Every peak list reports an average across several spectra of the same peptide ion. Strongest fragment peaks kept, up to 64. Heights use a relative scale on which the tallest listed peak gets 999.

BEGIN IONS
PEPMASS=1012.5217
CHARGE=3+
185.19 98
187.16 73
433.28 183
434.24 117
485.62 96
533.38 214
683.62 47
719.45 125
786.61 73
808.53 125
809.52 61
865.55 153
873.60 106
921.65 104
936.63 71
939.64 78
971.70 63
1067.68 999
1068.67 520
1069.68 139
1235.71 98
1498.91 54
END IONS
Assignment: RFGQSAAFVTSTLMEEGGVPPSSSPAALLK
Assignment confidence: fairly high, 90%
Modified residues: none
Elemental formula: C134H215N35O43S
Calculated monoisotopic mass: 3034.5434 Da
Backbone bonds with an ion: 7 of 29
Peak labels: 1067.68 (y11), 1068.67 (y11 M+1), 533.38 (b10++), 433.28 (b8++), 865.55 (b8), 873.60 (y9), 1235.71 (b12-H2O), 485.62 (y10++), 786.61 (y8), 187.16 (y3++), 936.63 (a9)

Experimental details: The sample was prepared from Zea mays. Fragmented by HCD. The fragment scans are low resolution (about ±0.5 m/z).